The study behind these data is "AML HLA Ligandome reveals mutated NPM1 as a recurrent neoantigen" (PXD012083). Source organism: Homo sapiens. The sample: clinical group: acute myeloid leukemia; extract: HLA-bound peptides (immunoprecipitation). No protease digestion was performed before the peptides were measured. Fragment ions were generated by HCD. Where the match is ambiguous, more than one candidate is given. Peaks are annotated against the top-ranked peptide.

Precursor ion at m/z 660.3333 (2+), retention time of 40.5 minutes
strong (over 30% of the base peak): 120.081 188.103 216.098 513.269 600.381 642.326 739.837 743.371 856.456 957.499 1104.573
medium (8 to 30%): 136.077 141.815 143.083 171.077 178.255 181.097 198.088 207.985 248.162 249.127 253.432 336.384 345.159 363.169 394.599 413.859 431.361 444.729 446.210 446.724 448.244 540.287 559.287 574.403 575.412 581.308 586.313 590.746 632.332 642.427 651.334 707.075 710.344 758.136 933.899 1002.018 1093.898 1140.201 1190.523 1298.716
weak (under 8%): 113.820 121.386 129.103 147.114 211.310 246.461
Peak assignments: y1 = 147.11, y2 = 248.16, y4 = 448.24, y6 = 642.33, y7 = 743.37, y8 = 856.46, y9 = 957.50, y10 = 1104.57, b2 = 216.10, b3 = 363.17, y1-H2O = 129.10, b2-H2O = 198.09, b3-H2O = 345.16, b4-H2O = 446.21, b5-H2O = 559.29, a2 = 188.10, prec-H2O^2 = 651.33, int(TF) = 249.13, Imm-F = 120.08
Putative IDs:
* NTFTITGHAETK, 0.99
PTMs: none | Cleavages seen: 8 of 11 | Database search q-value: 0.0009 | From protein: Transcription factor BTF3 (BTF3, P20290) | Residues: 130-141